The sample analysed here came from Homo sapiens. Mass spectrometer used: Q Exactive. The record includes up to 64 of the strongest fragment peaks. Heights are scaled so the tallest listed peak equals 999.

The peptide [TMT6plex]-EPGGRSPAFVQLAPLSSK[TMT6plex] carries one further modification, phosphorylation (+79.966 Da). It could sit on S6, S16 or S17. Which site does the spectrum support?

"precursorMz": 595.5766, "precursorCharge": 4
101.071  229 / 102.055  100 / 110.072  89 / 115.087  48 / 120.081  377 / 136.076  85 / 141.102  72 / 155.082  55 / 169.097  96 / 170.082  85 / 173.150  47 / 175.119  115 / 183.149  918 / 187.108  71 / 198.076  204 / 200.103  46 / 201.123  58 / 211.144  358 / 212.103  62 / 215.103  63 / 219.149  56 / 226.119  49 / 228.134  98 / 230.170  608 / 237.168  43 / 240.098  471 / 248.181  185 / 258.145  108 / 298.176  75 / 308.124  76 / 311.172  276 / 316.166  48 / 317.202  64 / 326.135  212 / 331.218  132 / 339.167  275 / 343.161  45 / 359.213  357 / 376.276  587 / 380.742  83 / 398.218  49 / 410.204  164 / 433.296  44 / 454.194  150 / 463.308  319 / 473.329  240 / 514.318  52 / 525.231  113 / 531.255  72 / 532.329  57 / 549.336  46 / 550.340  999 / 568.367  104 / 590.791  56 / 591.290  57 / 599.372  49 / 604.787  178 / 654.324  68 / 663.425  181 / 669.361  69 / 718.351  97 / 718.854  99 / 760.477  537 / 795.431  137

The residue carrying it is S6: [TMT6plex]-EPGGRS[Phospho]PAFVQLAPLSSK[TMT6plex]. With the modification on S6 there is a fit to y3 at 550.340, y4 at 663.425 and y5 at 760.477; with it on S16 there is not. For y2 at 463.308, y3 at 550.340 and y5 at 760.477, S6 gives a match and placement on S17 gives none.

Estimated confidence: 99%
Peak identities: {"376.28": "y1", "463.31": "y2", "550.34": "y3", "663.43": "y4", "760.48": "y5", "380.74": "y5++", "359.21": "b1", "531.26": "b8++", "604.79": "b9++", "654.32": "b10++", "718.35": "b11++", "532.33": "y3-H2O", "795.43": "b6-H3PO4", "398.22": "b6-H3PO4++", "669.36": "b11-H3PO4++", "331.22": "a1", "212.10": "int PGG", "298.18": "int PLS", "316.17": "int PAF", "101.07": "immonium Q", "102.06": "immonium E", "120.08": "immonium F", "230.17": "tag ion", "718.85": "b11++ isotope"}